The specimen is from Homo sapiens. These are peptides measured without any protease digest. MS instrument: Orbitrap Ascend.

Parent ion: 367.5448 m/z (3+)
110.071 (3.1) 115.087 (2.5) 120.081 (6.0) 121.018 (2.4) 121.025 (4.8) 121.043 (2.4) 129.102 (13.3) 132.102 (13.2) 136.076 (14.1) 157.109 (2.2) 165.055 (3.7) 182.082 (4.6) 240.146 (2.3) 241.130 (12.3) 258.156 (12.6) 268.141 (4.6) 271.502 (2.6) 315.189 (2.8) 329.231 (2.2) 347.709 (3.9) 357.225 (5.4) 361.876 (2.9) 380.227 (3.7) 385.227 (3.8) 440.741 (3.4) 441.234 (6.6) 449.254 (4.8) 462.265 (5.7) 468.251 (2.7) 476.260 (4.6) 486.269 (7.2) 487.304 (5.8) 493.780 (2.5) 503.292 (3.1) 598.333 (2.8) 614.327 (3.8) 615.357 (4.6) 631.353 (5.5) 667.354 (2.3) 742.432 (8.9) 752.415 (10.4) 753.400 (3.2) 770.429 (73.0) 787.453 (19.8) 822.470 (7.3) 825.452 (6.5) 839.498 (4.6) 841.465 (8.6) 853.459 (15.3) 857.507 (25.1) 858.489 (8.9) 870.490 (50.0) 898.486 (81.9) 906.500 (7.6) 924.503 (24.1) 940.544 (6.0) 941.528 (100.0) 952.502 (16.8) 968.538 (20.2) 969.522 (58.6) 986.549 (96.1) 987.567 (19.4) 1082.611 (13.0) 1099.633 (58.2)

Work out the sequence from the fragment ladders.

The precursor appears at m/z 367.5448 with charge 3+; its neutral mass is 1099.613 Da.

y series, C-terminal residue first, counted from water plus a proton (19.018):
y1 132.102: +113.084 = L/I
y? 487.304: +355.202 = an unresolved gap
y? 615.357: +128.053 = Q
MH+ minus the last y ion: 485.26 = an unresolved gap

Stepping through the b ions from the N-terminus, beginning from a proton (1.007):
b2 258.156: +257.149 = possibly E + K, or R + T
b3 357.225: +99.069 = V
b4 486.269: +129.044 = E
b5 614.327: +128.058 = Q
b6 770.429: +156.102 = R
b7 898.486: +128.057 = Q
b8 969.522: +71.036 = A
How far from the last b ion to MH+ minus water? 113.09 = L/I

That gives [gap 257.149]VEQRQAL; these steps do not settle the rest. Mass does not tell L from I, so L stands for either.

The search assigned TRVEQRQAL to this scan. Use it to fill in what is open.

The gap of 257.149 is TR, calculated 257.149.
Its calculated mass is 1099.610 Da, and the precursor gives 1099.613.

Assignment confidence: 0.99
What each peak is:
ion	m/z
y1	132.102
b2-18	240.146
b2-17	241.130
b2	258.156
a3	329.231
b3	357.225
b7-18^2	440.741
b7-17^2	441.234
b8-18^2	476.260
b4	486.269
y4	487.304
y5-17	598.333
b5	614.327
y5	615.357
a6	742.432
b6-18	752.415
b6-17	753.400
b6	770.429
y7-18	825.452
a7	870.490
b7	898.486
a8	941.528
b8-17	952.502
b8	969.522